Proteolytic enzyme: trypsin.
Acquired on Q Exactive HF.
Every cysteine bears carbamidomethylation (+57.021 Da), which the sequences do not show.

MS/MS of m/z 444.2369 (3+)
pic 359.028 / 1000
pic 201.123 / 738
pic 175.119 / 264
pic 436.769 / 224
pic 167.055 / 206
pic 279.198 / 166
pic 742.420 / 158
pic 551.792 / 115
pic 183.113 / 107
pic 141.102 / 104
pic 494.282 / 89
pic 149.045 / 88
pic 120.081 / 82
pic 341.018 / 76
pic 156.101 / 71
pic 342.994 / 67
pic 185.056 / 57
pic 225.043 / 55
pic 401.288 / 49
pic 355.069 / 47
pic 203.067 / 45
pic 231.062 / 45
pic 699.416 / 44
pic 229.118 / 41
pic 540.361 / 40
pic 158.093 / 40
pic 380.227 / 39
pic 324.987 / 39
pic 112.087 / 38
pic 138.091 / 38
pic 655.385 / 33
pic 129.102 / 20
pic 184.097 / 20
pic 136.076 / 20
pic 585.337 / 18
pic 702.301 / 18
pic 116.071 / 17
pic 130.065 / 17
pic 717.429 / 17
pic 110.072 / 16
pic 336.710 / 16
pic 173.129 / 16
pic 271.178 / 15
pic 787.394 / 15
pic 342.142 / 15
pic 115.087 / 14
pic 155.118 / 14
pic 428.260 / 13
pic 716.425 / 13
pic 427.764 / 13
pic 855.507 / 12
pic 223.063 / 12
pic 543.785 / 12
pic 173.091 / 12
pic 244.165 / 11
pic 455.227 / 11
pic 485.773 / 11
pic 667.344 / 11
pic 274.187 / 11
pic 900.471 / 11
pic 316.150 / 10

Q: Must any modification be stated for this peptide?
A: No modification to report.

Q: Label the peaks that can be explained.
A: 112.087 is immonium R-NH3, 158.093 is y(1)-NH3, 175.119 is y(1), 185.056 is internal-SD-H2O, 201.123 is a(2), 203.067 is internal-SD, 229.118 is b(2), 231.062 is internal-DD, 271.178 is y(2)-NH3, 279.198 is y(4) 2+, 316.150 is a(3), 336.710 is y(5) 2+, 380.227 is y(6) 2+, 401.288 is y(3), 427.764 is y(7)-H2O 2+, 428.260 is y(7)-NH3 2+, 436.769 is y(7) 2+, 485.773 is y(8)-NH3 2+, 494.282 is y(8) 2+, 540.361 is y(4)-NH3, 551.792 is y(9) 2+, 655.385 is y(5)-NH3, 742.420 is y(6)-NH3, 855.507 is y(7)-NH3

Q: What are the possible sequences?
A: DLDDLSDRLLR [very high]

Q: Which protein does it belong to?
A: phosphoenolpyruvate--protein phosphotransferase (SAMN04488557_3643, A0A1I7NUA9, Hyphomicrobium facile), residues 314 to 324 (shared; other genes: 1).

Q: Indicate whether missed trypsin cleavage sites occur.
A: Yes: after R8 (1 in all).

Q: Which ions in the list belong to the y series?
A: y1, y3, y4, y5, y6, y7, y8 and y9.